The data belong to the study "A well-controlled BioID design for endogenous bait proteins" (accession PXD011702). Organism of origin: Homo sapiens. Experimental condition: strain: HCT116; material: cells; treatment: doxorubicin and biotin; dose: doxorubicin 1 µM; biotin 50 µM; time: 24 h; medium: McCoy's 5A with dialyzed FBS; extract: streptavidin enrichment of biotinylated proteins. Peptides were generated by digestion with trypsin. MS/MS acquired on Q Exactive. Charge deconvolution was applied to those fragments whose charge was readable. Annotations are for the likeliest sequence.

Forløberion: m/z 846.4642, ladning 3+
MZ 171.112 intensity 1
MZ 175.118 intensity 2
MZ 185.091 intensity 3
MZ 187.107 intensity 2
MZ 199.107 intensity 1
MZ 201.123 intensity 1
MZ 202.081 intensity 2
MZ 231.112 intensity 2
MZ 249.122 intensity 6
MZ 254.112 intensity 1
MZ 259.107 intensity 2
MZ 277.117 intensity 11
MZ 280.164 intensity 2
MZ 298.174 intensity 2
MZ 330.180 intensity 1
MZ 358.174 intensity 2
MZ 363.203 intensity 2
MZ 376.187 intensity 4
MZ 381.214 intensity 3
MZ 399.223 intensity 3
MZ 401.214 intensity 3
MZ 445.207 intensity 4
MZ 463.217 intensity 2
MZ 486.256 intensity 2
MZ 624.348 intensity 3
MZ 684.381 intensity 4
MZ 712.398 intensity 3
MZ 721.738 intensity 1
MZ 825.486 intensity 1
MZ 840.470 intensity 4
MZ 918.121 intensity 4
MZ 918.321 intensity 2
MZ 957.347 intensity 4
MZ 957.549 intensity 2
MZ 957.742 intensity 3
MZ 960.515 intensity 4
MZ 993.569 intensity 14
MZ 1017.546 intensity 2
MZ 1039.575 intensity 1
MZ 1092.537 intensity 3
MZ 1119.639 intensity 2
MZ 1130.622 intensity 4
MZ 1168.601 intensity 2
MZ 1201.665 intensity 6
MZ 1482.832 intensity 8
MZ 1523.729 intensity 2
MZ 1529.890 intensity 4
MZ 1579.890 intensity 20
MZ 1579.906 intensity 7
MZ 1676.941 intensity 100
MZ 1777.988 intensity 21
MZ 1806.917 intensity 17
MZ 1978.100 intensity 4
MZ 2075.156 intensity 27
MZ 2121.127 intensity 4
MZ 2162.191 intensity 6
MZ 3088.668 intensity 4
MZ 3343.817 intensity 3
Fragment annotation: 171.112 is TP-28 internal, 175.118 is y1, 185.091 is SP internal, 187.107 is VS internal, 199.107 is TP internal, 201.123 is SL internal, 249.122 is a2, 259.107 is b2-18, 277.117 is b2, 280.164 is PSL-18 internal, 298.174 is PSL internal, 358.174 is b3-18, 363.203 is PPPA internal, 376.187 is b3, 399.223 is PSLT internal, 401.214 is y3, 445.207 is b4-18, 463.217 is b4, 712.398 is y6, 825.486 is y7, 993.569 is y9, 1130.622 is y10, 1201.665 is y11, 1482.832 is y14, 1579.890 is y15, 1676.941 is y16, 1777.988 is y17, 1978.100 is y19, 2075.156 is y20, 2162.191 is y21
ID: EFVSPSLTPPPAIAHPALPTIPER, 99%
PTMs: none
Formula: C118H185N29O33
Share of listed intensity explained: 75%
Source protein: Unconventional prefoldin RPB5 interactor 1 (URI1, O94763)
Protein positions: 485-508
Residues whose order the peaks leave open: E1-F2, S6-L7, P11-I13, P16-A17, P19-I21, P22-E23